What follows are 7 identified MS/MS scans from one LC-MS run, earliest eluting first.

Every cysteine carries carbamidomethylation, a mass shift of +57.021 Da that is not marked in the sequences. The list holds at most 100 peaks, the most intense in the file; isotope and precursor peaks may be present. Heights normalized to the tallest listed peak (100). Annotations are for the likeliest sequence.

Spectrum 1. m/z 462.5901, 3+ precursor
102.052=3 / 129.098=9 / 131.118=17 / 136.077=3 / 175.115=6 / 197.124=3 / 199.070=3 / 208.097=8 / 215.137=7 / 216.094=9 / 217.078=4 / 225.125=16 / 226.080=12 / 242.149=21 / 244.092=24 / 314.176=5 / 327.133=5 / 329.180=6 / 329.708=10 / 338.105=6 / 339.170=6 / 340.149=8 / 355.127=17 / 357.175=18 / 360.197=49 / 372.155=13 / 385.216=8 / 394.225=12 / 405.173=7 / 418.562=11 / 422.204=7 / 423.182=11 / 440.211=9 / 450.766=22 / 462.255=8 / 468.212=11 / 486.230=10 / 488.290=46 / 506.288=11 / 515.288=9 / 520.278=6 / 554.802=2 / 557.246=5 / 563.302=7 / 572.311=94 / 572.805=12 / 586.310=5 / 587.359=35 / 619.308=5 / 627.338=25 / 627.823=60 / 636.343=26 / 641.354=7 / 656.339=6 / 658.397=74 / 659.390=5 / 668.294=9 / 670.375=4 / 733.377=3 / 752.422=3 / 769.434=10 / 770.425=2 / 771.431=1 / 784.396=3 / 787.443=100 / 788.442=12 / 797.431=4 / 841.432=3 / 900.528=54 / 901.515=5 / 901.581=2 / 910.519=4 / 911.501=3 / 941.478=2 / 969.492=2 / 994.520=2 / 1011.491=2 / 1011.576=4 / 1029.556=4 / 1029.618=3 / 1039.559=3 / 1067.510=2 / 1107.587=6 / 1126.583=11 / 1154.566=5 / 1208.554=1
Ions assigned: 360.197 y3 +GQR, 488.290 y4 +K, 587.359 y5 +V, 658.397 y6 +A, 329.708 y6^2, 787.443 y7 +E, 394.225 y7^2, 900.528 y8 +I, 450.766 y8^2, 1029.556 y9 +E, 515.288 y9^2, 572.311 y10^2 +N, 636.343 y11^2 +Q, 242.149 b2 +LQ, 769.434 y7-H2O, 770.425 y7-NH3, 385.216 y7-H2O^2, 1011.576 y9-H2O, 506.288 y9-H2O^2, 1126.583 y10-NH3, 563.302 y10-H2O^2, 627.338 y11-H2O^2, 627.823 y11-NH3^2, 225.125 b2-NH3, 339.170 b3-NH3, 468.212 b4-NH3, 462.255 prec^3, 226.080 internal NE-H2O, 244.092 internal NE, 357.175 internal NEI, 771.431 y7-NH3 iso1, 788.442 y7 iso1
Call: LQNEIEAVKGQR with an M+1 precursor
Probability correct: 90%
Alternative assignments: AREELNQRLEK [5%]
Different peptides fit this precursor.
Mods: none | Elemental formula: C58H101N19O20

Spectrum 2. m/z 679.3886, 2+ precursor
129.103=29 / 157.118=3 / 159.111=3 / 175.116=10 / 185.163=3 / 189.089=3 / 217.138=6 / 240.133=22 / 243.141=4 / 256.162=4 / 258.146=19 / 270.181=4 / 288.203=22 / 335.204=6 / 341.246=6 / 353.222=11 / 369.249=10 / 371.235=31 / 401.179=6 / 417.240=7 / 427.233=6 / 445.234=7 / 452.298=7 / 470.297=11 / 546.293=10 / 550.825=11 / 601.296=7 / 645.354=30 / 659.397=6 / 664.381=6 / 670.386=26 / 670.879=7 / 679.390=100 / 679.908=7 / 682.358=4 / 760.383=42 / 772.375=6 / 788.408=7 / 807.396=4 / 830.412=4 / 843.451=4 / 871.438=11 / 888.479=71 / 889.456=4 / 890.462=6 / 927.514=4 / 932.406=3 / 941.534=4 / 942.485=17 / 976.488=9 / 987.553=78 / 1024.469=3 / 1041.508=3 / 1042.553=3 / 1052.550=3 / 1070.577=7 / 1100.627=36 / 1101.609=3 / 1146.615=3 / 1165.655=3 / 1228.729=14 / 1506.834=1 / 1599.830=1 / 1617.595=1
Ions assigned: 175.116 y1 +R, 288.203 y2 +L, 417.240 y3 +E, 546.293 y4 +E, 645.354 y5 +V, 760.383 y6 +D, 888.479 y7 +K, 987.553 y8 +V, 1100.627 y9 +L, 550.825 y9^2, 1228.729 y10 +K, 258.146 b2 +EK, 371.235 b3 +L, 470.297 b4 +V, 941.534 b8, 1070.577 b9 +E, 871.438 y7-NH3, 240.133 b2-H2O, 353.222 b3-H2O, 1052.550 b9-H2O, 1165.655 b10-H2O, 670.386 prec-H2O^2, 670.879 prec-NH3^2, 679.390 prec^2
Call: EKLVKDVEELR
Probability correct: 99%
Alternative assignments: none close
Mods: none | Elemental formula: C59H104N16O20

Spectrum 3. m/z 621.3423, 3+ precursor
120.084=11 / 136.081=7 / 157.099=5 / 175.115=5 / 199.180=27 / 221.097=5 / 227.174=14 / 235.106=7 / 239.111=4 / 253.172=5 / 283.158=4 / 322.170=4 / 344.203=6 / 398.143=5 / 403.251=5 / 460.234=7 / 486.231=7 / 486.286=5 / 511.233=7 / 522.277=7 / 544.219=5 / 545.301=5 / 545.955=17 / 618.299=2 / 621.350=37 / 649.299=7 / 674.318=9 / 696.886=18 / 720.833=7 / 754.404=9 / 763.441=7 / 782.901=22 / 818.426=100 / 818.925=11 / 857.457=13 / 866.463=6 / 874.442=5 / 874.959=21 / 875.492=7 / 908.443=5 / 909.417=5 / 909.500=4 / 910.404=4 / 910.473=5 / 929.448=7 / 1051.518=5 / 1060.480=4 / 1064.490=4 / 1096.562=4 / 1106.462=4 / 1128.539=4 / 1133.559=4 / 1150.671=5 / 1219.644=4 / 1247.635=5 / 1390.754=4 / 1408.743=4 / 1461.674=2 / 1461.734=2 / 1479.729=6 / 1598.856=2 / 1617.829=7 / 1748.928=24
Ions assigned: 696.886 y11^2, 754.404 y12^2 +D, 782.901 y13^2 +G, 522.277 y13^3, 818.426 y14^2 +A, 545.955 y14^3, 1748.928 y15 +L, 874.959 y15^2, 227.174 b2 +IL, 545.301 b10^2, 1247.635 y10-NH3, 1617.829 y14-H2O, 866.463 y15-NH3^2, 857.457 b8-H2O, 199.180 a2, 818.925 y14^2 iso1
Call: ILAGDKNYITAEELRR
Probability correct: 90%
Alternative assignments: none close
Mods: none | Elemental formula: C81H136N24O26

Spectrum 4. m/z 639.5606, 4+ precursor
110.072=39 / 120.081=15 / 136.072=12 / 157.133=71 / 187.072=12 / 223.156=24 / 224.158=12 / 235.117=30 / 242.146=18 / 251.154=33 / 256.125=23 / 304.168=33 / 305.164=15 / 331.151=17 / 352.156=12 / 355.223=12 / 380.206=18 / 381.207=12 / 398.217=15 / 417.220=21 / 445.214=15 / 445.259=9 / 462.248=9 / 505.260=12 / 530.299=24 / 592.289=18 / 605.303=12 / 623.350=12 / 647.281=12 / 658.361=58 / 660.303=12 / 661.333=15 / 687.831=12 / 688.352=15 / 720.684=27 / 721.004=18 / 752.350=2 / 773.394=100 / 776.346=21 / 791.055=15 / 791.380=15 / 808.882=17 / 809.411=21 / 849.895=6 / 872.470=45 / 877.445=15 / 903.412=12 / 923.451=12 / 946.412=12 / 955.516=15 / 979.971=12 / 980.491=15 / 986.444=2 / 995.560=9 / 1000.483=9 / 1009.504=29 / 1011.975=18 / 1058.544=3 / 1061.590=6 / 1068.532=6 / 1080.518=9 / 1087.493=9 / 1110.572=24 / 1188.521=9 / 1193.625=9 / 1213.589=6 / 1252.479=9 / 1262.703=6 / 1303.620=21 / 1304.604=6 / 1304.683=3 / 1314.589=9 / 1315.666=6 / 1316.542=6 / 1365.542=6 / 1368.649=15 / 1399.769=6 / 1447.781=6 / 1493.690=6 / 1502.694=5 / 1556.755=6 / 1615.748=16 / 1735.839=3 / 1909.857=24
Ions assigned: 417.220 y3 +QNR, 530.299 y4 +L, 658.361 y6 +GA, 773.394 y7 +D, 872.470 y8 +V, 1009.504 y9 +H, 505.260 y9^2, 1110.572 y10 +T, 1615.748 y14, 1909.857 y16 +FF, 1011.975 y17^2 +I, 1080.518 y18^2 +H, 720.684 y18^3, 1368.649 y12-NH3, 946.412 y16-H2O^2, 979.971 y17-CH4SO^2, 462.248 b8-NH3^2, 157.133 a2, 398.217 internal HIF, 110.072 immonium H, 120.081 immonium F
Call: AINPHIFFDDQM(ox)THVDGALQNR
Probability correct: 90%
Alternative assignments: none close
Mods: oxidation on M12 | Elemental formula: C111H167N33O35S | Taxon: Cyprinus carpio

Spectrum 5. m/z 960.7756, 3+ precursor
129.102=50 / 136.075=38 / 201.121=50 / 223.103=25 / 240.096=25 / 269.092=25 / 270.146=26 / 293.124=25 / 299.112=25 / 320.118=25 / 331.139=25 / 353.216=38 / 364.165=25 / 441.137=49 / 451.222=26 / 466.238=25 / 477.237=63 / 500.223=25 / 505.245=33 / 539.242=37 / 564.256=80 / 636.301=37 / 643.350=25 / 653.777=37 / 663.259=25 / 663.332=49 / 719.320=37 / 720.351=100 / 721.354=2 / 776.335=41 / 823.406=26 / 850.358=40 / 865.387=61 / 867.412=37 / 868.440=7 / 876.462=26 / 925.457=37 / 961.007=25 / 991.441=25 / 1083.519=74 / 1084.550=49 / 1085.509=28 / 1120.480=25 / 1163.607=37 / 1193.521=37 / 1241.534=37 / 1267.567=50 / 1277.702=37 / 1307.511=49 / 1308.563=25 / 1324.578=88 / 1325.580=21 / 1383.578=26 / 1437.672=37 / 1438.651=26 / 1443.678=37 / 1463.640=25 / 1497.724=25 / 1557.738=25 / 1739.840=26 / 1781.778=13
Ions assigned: 477.237 y4, 564.256 y5 +S, 663.332 y6 +V, 720.351 y7 +G, 867.412 y8 +F, 1267.567 y13, 1324.578 y14 +G, 1437.672 y15 +L, 719.320 y15^2, 201.121 b2 +IS, 451.222 b4 +YS, 1083.519 b10, 1443.678 b14, 129.102 y1-H2O, 1193.521 y12-NH3, 653.777 y14-H2O^2, 136.075 immonium Y, 721.354 y7 iso1, 1325.580 y14 iso1
Call: ISYSQKGGFDMASALGGGDNGFGVSSNEK
Probability correct: 90%
Alternative assignments: none close
Mods: none | Elemental formula: C122H186N34O45S | Taxon: Cyprinus carpio

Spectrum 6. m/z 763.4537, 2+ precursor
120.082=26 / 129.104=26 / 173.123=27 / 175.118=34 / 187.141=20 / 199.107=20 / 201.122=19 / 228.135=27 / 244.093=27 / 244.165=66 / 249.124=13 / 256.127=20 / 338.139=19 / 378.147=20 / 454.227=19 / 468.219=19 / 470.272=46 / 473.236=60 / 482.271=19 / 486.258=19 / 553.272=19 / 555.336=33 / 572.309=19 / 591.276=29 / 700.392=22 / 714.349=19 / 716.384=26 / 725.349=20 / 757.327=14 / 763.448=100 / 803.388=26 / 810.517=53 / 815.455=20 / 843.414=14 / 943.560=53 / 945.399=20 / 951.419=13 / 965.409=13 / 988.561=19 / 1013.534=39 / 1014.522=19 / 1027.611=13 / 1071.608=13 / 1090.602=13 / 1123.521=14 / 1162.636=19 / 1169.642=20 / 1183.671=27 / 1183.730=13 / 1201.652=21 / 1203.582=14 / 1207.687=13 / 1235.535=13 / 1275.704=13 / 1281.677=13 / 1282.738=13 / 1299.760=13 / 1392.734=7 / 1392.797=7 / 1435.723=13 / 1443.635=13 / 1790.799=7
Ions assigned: 244.165 y2 +PK, 943.560 y8, 1183.671 b10, 1282.738 b11 +V, 129.104 y1-H2O, 763.448 prec^2, 473.236 internal VPEF, 120.082 immonium F
Call: LLQDIKVPEFVPK
Probability correct: 90%
Alternative assignments: none close
Mods: none | Elemental formula: C73H120N16O19

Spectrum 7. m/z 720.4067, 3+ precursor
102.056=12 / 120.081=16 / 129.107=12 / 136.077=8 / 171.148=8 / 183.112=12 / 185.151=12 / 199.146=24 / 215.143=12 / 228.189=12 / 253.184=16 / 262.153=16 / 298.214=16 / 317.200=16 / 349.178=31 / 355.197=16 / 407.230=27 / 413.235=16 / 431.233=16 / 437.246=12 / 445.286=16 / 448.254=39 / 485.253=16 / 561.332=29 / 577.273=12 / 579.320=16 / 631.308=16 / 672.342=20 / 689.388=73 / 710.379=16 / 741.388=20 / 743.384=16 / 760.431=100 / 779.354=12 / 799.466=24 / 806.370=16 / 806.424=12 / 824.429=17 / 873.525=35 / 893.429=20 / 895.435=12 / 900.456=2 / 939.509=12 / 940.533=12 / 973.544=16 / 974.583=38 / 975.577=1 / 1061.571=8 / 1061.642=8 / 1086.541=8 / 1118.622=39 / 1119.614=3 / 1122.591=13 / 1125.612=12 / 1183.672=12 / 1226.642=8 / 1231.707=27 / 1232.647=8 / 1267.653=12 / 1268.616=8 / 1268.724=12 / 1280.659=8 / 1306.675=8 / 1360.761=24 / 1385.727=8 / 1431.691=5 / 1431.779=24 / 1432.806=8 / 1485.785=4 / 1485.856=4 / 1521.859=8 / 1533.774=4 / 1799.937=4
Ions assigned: 262.153 y2 +SR, 349.178 y3 +S, 448.254 y4 +V, 561.332 y5 +L, 689.388 y6 +Q, 760.431 y7 +A, 873.525 y8 +L, 974.583 y9 +T, 1118.622 y11 +GS, 1231.707 y12 +L, 1360.761 y13 +E, 1431.779 y14 +A, 199.146 b2 +VV, 298.214 b3 +V, 445.286 b4 +F, 799.466 b8, 431.233 y4-NH3, 171.148 a2, 355.197 internal PSVA, 102.056 immonium E, 120.081 immonium F
Call: VVVFPSVAELGSTLAQLVSSR
Probability correct: 99%
Alternative assignments: none close
Mods: none | Elemental formula: C97H163N25O30

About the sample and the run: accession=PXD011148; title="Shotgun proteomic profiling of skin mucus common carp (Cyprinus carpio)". The sample was obtained from Cyprinus carpio. Mucus solubilized in urea/thiourea/CHAPS lysis buffer, sonicated; 1D SDS-PAGE, silver staining, in-gel trypsin digestion; nano-LC on a 25 cm PepMap C18 column, TripleTOF 5600+ with IDA library runs and SWATH quantification. Recorded for this sample: material: skin mucus; treatment: Ichthyophthirius multifiliis exposure by cohabitation; time: 1 day post-exposure; group: exposed 1 day. Digest: trypsin. These spectra were measured on TripleTOF 5600.